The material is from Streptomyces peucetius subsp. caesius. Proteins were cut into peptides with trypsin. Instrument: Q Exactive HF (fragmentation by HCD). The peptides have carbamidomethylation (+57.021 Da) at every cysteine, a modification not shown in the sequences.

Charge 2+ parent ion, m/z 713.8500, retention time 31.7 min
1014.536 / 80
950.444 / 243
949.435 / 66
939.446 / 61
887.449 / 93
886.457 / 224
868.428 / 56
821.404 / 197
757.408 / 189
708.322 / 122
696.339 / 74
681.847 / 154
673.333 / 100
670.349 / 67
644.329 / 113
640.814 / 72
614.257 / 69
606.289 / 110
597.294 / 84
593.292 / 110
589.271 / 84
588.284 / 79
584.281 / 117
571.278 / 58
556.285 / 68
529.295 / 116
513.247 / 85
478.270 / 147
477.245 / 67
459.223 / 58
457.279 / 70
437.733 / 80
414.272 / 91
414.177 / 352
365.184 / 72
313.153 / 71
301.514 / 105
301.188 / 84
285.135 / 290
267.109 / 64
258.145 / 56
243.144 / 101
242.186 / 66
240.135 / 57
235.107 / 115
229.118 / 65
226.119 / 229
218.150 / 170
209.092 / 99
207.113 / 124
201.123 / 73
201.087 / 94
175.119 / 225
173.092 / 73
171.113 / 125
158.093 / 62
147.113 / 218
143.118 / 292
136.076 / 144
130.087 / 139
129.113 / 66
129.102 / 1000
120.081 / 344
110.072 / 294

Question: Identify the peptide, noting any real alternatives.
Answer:
* FSNKEIDDLM[+15.9949]AK	very high

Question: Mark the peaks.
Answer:
m/z 129.10: y1-H2O
m/z 120.08: imm(F)
m/z 950.44: y8
m/z 886.46: y8-CH4SO
m/z 147.11: y1
m/z 821.40: y7
m/z 757.41: y7-CH4SO
m/z 218.15: y2
m/z 681.85: p-CH4SO 2+
m/z 478.27: y4
m/z 130.09: y1-NH3
m/z 207.11: a2
m/z 708.32: y6
m/z 529.30: y5-CH4SO
m/z 235.11: b2
m/z 644.33: y6-CH4SO
m/z 593.29: y5
m/z 606.29: b5
m/z 414.27: y4-CH4SO
m/z 301.19: y3-CH4SO
m/z 588.28: b5-H2O
m/z 201.12: y2-NH3
m/z 365.18: y3
m/z 477.25: b4
m/z 949.44: b8

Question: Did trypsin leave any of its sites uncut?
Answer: No cut occurred after K4, so the count is 1.

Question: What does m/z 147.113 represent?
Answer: m/z 147.113 = y1; the last residue (K), charge 1+.

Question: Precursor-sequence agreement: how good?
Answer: The m/z should be 713.8478 in theory, so the error is +3.1 ppm.

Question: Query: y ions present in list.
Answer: y1, y2, y3, y4, y5, y6, y7 and y8.